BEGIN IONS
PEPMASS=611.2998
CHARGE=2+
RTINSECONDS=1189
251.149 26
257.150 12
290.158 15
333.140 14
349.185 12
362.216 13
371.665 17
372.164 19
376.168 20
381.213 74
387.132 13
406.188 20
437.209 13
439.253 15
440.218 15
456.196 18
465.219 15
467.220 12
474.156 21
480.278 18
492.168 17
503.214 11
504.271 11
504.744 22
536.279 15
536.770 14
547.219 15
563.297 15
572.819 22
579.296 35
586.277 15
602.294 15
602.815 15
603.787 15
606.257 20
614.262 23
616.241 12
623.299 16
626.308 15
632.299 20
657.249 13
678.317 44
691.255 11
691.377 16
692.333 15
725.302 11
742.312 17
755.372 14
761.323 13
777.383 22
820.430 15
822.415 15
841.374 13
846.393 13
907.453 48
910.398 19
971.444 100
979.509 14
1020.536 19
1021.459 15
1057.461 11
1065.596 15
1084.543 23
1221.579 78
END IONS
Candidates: {"HLSEM[Oxidation]QVSFK": "99%"}
Modified residues: oxidation on M5
Elemental formula: C53H84N14O17S
Matched intensity: 52%
Bond coverage: 6 of 9
Measured neutral mass: 1220.585 Da
Order taken from the database: S3-E4, S8-K10
Ions assigned: b(2) = 251.149, b(6)++ = 371.665, y(3) = 381.213, b(8)-NH3++ = 456.196, b(4) = 467.220, y(4) = 480.278, p-CH4SO++ = 579.296, p-H2O++ = 602.294, b(5) = 614.262, b(6)-CH4SO = 678.317, y(6)-CH4SO = 691.377, b(6)-NH3 = 725.302, b(6) = 742.312, y(6) = 755.372, b(7)-CH4SO = 777.383, b(7) = 841.374, y(8)-CH4SO = 907.453, b(8)-H2O = 910.398, y(8) = 971.444, y(9)-CH4SO = 1020.536, b(9)-H2O = 1057.461, y(9) = 1084.543, p = 1221.579

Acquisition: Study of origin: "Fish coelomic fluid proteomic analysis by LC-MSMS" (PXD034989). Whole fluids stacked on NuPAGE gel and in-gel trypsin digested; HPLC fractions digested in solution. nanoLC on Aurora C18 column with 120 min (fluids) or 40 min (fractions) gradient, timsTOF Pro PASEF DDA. The protease used was trypsin. Which instrument? timsTOF Pro.